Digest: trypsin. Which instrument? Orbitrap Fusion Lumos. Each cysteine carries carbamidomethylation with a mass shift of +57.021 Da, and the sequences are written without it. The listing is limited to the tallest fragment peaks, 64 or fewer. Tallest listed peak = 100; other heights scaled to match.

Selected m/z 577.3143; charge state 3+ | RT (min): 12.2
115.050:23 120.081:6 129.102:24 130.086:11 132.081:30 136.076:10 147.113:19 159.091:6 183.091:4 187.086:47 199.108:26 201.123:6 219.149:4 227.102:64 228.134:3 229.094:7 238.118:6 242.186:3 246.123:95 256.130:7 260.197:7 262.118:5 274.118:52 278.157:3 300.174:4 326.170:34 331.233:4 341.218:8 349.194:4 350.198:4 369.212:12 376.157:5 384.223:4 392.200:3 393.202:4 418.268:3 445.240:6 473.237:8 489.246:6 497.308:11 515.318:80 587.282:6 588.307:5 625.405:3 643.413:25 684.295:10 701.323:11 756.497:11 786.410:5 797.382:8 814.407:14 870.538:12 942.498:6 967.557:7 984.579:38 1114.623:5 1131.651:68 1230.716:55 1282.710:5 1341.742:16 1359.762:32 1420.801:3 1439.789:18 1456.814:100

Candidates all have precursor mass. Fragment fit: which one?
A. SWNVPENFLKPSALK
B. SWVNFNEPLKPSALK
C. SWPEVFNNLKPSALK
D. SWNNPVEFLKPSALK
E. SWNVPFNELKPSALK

Which one? C, SWPEVFNNLKPSALK.

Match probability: 99%
Labelled peaks:
ion	m/z
imm(F)	120.081
y1-H2O	129.102
y1-NH3	130.086
y1	147.113
imm(W)	159.091
int. PE-CO	199.108
y4-NH3^2	201.123
int. PE	227.102
int. NL	228.134
int. NN	229.094
int. PSA-H2O	238.118
y2-H2O	242.186
a2	246.123
int. PSA	256.130
y2	260.197
int. FN	262.118
b2	274.118
int. PEV	326.170
y3	331.233
int. PSAL	369.212
int. KPSA	384.223
y4	418.268
int. PEVF	473.237
int. FNNL	489.246
y5-H2O	497.308
y5	515.318
int. PEVFN	587.282
y6-H2O	625.405
y6	643.413
int. PEVFNN	701.323
y7	756.497
y8	870.538
y9-NH3	967.557
y9	984.579
y10-NH3	1114.623
y10	1131.651
y11	1230.716
y12-H2O	1341.742
y12	1359.762
y13-NH3	1439.789
y13	1456.814